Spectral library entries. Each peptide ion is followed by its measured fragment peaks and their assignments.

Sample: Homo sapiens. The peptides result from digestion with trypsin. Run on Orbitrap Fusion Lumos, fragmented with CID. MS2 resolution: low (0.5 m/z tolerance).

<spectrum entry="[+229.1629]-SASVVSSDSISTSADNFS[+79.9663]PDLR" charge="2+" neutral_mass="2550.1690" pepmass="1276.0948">
<mz>1244.0 1954.9 1624.8 962.4 1258.7 830.3 1492.8 963.4 1623.8 1209.6 831.5 1491.7 1249.7 673.4 1781.8 1237.7 1590.7 500.3 1162.6 1880.7 1953.7 1349.5 1236.4 1205.6 1238.6 1163.6 574.4 1255.3 1606.9 1885.8 1292.6 1879.6 1210.4 1589.7 1244.9 1145.5 1256.9 1144.5 1738.9 1204.4 1332.7 1253.4 1049.5 1218.7 475.4 1169.8 1245.8 1196.5 1178.3 1780.8 760.4 1291.5 1390.5 928.3 1389.6 1104.4 1475.0 1211.2 1625.9 674.5 945.3 1351.5 1350.4 501.3</mz>
<intensity>100.0 60.3 59.0 49.9 47.9 43.9 38.2 37.9 37.5 35.4 32.8 23.7 23.7 22.9 22.2 21.0 18.8 17.2 16.4 16.4 16.4 15.8 15.7 15.4 14.8 14.0 13.2 13.0 12.9 12.3 12.0 11.8 11.6 11.5 11.4 11.1 11.0 10.6 10.5 10.1 10.1 10.0 10.0 9.9 9.8 9.8 9.7 9.4 9.3 9.3 9.0 8.8 8.8 8.6 8.3 8.3 7.9 7.9 7.7 7.5 7.4 7.3 7.3 7.3</intensity>
<label>"" "" "" "b8" "" "y7-H3PO4" "" "b8 13C" "b15" "" "" "y14-H3PO4" "b11" "b5" "" "" "" "y4" "b10" "" "" "" "" "" "" "b10 13C" "b4" "" "y15-H3PO4" "" "" "" "" "y14" "" "" "" "b10-H2O" "" "y11-H3PO4" "b12-H2O" "" "b9" "" "b3" "" "" "" "" "y17-H3PO4" "b6" "y12-H3PO4" "y12 13C" "y7" "y12" "" "" "" "" "b5 13C" "y8-H3PO4" "" "" "y4 13C"</label>
</spectrum>
Estimated probability: 0.90